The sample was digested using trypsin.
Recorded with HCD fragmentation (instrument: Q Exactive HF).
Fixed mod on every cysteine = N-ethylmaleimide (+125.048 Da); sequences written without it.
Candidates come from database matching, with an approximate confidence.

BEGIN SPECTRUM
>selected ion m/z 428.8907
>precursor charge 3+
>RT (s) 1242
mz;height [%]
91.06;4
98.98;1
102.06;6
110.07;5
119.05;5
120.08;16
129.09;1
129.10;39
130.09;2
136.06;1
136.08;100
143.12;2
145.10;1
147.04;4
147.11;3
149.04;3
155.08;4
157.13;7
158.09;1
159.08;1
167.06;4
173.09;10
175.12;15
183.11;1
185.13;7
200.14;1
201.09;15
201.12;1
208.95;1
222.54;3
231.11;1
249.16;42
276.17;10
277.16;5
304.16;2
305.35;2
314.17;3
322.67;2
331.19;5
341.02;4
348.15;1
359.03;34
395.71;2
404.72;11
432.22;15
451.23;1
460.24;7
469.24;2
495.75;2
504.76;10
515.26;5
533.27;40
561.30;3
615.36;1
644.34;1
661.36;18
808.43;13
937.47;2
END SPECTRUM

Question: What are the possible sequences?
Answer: YLAEFKTGAER (prob. 99%)

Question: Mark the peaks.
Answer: {"102.06": "imm(E)", "120.08": "imm(F)", "136.08": "imm(Y)", "157.13": "LA-CO internal", "158.09": "y1-NH3", "159.08": "TG internal", "173.09": "AE-CO internal", "175.12": "y1", "185.13": "LA internal", "201.09": "AE internal", "249.16": "a2", "276.17": "FK internal", "277.16": "b2", "304.16": "y2", "314.17": "LAE internal", "322.67": "y6-NH3(2+)", "331.19": "y6(2+)", "348.15": "AEF internal", "395.71": "y7-H2O(2+)", "404.72": "y7(2+)", "432.22": "y4", "460.24": "y8-H2O(2+)", "469.24": "y8(2+)", "495.75": "y9-H2O(2+)", "504.76": "y9(2+)", "515.26": "y5-H2O", "533.27": "y5", "561.30": "y10(2+)", "644.34": "y6-NH3", "661.36": "y6", "808.43": "y7", "937.47": "y8"}

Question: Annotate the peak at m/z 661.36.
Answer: Peak at m/z 661.36, assigned y6: the last 6 residues (KTGAER), charge 1+.

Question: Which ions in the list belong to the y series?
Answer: y1, y2, y4, y5, y6, y7, y8, y9 and y10.

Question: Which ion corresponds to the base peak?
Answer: The annotation at m/z 136.08 is imm(Y), which stands for the immonium ion of tyrosine.